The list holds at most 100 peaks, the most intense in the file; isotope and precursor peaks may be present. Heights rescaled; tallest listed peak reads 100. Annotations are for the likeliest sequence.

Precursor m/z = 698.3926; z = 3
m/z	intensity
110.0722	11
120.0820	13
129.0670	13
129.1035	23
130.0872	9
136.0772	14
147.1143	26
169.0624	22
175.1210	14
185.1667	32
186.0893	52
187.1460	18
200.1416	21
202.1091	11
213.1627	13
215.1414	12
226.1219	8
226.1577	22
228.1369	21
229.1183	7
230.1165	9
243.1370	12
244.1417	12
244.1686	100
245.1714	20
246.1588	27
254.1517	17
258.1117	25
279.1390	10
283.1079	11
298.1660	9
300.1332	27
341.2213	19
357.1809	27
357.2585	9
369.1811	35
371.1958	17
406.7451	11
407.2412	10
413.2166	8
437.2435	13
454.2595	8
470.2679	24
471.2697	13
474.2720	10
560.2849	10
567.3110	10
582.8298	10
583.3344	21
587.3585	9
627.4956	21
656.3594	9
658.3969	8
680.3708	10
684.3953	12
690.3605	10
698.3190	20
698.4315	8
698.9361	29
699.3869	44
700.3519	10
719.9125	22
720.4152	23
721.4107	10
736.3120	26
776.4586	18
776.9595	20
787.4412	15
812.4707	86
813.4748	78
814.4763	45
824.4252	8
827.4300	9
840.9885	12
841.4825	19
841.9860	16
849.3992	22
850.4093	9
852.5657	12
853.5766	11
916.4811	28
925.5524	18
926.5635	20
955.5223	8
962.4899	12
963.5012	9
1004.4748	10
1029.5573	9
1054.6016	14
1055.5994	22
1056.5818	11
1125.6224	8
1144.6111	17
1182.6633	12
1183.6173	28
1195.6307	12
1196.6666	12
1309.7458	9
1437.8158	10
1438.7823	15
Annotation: y1 at 147.1143 | y2 at 244.1686 | y3 at 357.2585 | y8 at 852.5657 | y13^2+ at 684.3953 | y14^2+ at 719.9125 | y15^2+ at 776.4586 | y16^2+ at 840.9885 | b2 at 186.0893 | b3 at 300.1332 | b4 at 413.2166 | y1-18 at 129.1035 | y1-17 at 130.0872 | y2-18 at 226.1577 | b2-17 at 169.0624 | b3-17 at 283.1079 | internal NLE at 357.1809 | imm. H at 110.0722 | imm. Y at 136.0772 | y2 iso1 at 245.1714 | y14^2+ iso1 at 720.4152 | y15^2+ iso1 at 776.9595 | y16^2+ iso1 at 841.4825 | y16^2+ iso2 at 841.9860 | y8 iso1 at 853.5766
Ranking:
- GQNLELAAGYSHPVSLVIPK - probable
Molecular formula: C95H153N25O28 | Calculated mass: 2092.1317 Da | Intensity explained: 30% | Cleavages seen: 10 of 19 | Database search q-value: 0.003 | Precursor neutral mass: 2092.156 Da
Probably mixed in: IVQELPQLLDAR, 2+, precursor 697.91. Ions: y1 at 175.1210 | b2 at 213.1627 | y2 at 246.1588 | b3 at 341.2213 | b4 at 470.2679 | y4 at 474.2720 | y5 at 587.3585 | y7 at 812.4707 | y8 at 925.5524 | y9 at 1054.6016 | y10 at 1182.6633

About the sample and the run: Proteins were proteolysed with trypsin. Data were collected with HCD fragmentation on Orbitrap Fusion.